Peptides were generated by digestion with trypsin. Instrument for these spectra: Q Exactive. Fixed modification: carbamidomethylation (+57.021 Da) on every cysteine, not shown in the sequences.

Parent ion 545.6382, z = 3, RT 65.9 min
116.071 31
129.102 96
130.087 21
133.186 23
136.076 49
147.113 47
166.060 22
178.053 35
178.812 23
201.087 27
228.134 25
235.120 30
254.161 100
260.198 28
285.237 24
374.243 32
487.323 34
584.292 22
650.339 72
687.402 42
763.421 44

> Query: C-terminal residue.
K, that is, lysine.

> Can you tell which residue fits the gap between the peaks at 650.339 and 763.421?
Subtraction gives 113.082, which matches the residue mass of leucine or isoleucine (L/I) (113.084).

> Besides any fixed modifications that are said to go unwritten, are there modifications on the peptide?
No, none.

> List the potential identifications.
1. RPHTTGLNAEAINLK [0.99]

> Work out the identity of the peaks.
mz,ion
147.113,y1 +K
260.198,y2 +L
374.243,y3 +N
487.323,y4 +I
687.402,y6 +EA
254.161,b2 +RP
650.339,b6
763.421,b7 +L
129.102,y1-18
130.087,y1-17
201.087,AE internal
228.134,LN internal
235.120,PH internal

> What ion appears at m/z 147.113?
The ion y1 accounts for m/z 147.113: the last residue (K), charge 1+.

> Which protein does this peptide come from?
Dihydrolipoyl dehydrogenase (LtaPh_3235200, A0A640KRD1, Leishmania tarentolae), residues 284 to 298.

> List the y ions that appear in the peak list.
y1, y2, y3, y4 and y6.